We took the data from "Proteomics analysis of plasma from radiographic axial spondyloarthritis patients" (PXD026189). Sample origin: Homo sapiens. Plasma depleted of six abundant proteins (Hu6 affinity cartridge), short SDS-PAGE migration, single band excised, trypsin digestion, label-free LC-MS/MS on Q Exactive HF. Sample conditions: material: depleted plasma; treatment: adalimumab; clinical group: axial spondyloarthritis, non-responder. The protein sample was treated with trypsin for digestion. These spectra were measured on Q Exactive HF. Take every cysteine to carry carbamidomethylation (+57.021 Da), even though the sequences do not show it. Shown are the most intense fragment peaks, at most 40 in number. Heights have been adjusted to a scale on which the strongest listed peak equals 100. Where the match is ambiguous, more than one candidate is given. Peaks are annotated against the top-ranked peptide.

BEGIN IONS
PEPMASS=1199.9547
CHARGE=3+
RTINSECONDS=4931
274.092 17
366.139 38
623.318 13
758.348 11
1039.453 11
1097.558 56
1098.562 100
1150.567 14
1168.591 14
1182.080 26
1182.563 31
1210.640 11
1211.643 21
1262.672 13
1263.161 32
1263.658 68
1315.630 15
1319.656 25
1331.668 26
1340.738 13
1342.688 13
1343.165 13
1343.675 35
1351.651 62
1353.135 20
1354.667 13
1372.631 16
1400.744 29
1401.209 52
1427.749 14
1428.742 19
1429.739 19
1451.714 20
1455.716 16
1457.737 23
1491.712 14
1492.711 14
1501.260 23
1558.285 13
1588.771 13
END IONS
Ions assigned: y10 = 1168.591, y12 = 1354.667, y13 = 1455.716, y21++ = 1182.080, y24++ = 1351.651, y26++ = 1451.714, y27++ = 1501.260, y24-CH4SO++ = 1319.656, y24-NH3++ = 1343.165, y27-NH3++ = 1492.711, y24-NH3++ 13C = 1343.675
Ranked matches:
1. LLLQQVSLPELPGEYSM[Oxidation]KVTGEGCVYLQTSLK with an M+1 precursor	weak, 40%
2. LLLQQ[Deamidated]VSLPELPGEYSM[Oxidation]KVTGEGCVYLQTSLK	very weak, 10%
3. LLLQ[Deamidated]QVSLPELPGEYSM[Oxidation]KVTGEGCVYLQTSLK	very weak, 10%
Measured neutral mass: 3596.842 Da (M+1 peak)